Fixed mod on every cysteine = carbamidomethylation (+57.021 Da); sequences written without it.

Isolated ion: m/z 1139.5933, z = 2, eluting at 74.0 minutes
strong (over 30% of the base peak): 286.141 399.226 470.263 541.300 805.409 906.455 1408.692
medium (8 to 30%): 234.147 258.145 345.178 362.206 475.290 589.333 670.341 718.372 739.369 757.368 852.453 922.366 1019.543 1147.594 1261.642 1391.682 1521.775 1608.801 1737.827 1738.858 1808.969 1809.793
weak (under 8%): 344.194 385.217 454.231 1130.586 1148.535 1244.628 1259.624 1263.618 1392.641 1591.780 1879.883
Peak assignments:
470.263: b5
399.226: b4
286.141: b3
541.300: b6
1408.692: y12
906.455: y8
805.409: y7
739.369: b8-H2O
1261.642: y11
1019.543: y9
589.333: y5
1608.801: y14
670.341: b7
852.453: b9-H2O
234.147: y2
362.206: y3
258.145: a3
718.372: y6
1521.775: y13
1147.594: y10
1391.682: y12-NH3
757.368: b8
345.178: y3-NH3
475.290: y4
344.194: y3-H2O
1259.624: b12
1130.586: parent-H2O++
1591.780: y14-NH3
1244.628: y11-NH3
Assignment: (fo)-SGILAAESIFNQLTSENLQSK
Confidence: 90%
Alternatives: none found
Mods: formylation on the N-terminus | Explained intensity: 89% | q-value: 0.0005 | Protein: Electron transfer flavoprotein-ubiquinone oxidoreductase, mitochondrial (ETFDH, Q16134) | Position in protein: 406-426 | Protein's organism: Homo sapiens | Residues whose order the peaks leave open: S1-I3, S20-K21

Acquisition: The sample was taken from Homo sapiens. Experimental condition: material: kidney biopsy, formalin-fixed paraffin-embedded; clinical group: focal segmental glomerulosclerosis (children). For digestion, trypsin was used. Recorded with HCD fragmentation (instrument: Q Exactive HF).